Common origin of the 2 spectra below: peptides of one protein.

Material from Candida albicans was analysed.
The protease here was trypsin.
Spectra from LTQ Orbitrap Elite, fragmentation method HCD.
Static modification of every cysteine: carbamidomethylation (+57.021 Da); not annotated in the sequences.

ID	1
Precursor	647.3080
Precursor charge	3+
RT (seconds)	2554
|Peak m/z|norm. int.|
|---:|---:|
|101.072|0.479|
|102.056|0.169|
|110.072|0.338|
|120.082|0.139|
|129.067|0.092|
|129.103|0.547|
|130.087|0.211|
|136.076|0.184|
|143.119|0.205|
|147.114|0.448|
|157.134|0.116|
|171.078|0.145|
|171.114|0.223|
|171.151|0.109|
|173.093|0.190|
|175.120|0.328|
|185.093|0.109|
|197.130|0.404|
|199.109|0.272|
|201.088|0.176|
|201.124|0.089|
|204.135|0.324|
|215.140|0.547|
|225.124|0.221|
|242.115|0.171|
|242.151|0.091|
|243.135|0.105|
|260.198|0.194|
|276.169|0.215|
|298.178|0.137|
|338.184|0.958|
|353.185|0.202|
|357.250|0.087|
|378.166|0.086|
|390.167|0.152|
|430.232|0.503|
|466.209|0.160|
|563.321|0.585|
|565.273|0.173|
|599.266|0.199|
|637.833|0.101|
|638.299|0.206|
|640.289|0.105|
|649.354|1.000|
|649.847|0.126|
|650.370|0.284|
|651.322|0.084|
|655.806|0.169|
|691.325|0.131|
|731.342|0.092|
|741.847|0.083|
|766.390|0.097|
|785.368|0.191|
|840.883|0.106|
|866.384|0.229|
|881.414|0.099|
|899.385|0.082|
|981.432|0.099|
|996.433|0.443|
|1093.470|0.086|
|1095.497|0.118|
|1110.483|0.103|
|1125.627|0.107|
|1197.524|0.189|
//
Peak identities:
101.072  Imm-Q
102.056  a1+
136.076  Imm-Y
175.120  y1+
215.140  a2+
225.124  b2-H2O+
243.135  b2+
338.184  y2+
353.185  b3-H2O+
430.232  internal LQST
599.266  y10++
638.299  y5+
655.806  y11++
691.325  y12++
741.847  y13++
766.390  y6+
785.368  y14++
840.883  y15-NH3++
881.414  y7+
996.433  y8+
1093.470  y9-NH3+
1110.483  y9+
1197.524  y10+
Proposed sequence: ELQSTALSNDDKNADYR - 99%

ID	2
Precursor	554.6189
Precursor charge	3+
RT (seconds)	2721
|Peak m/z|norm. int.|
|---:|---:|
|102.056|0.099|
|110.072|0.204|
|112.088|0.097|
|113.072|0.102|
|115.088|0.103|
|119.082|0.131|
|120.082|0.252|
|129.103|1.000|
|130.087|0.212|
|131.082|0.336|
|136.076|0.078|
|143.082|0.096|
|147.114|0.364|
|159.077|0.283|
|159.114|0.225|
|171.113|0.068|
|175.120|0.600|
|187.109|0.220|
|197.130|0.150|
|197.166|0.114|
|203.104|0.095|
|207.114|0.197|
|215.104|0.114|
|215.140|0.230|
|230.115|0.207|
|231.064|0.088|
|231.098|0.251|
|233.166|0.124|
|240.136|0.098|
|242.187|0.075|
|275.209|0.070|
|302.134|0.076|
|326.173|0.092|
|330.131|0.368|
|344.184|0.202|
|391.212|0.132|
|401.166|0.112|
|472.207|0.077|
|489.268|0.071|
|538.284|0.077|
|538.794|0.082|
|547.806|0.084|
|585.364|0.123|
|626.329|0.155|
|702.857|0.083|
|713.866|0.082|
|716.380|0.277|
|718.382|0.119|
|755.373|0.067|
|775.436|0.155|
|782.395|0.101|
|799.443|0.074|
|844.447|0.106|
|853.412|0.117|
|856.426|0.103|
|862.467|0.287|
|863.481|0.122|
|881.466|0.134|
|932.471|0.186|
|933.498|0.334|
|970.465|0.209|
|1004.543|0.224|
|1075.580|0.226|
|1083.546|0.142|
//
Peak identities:
102.056  Imm-E
129.103  y1-H2O+
130.087  y1-NH3+
131.082  a2+
147.114  y1+
159.077  b2+
230.115  internal AAS
240.136  b3-H2O+
275.209  y2+
302.134  internal SVD
330.131  internal VDD
401.166  internal DDVA
702.857  y14++
775.436  y7+
862.467  y8+
933.498  y9+
1004.543  y10+
1075.580  y11+
Proposed sequence: ASVDDVAAASGSNELKK - 99%

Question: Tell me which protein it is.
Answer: Coatomer subunit beta (SEC26, Q5A6M6).

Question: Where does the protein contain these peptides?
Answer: ELQSTALSNDDKNADYR (358-374), ASVDDVAAASGSNELKK (688-704).

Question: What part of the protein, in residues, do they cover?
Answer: The peptides cover 34 of the 952 residues, i.e. 4%.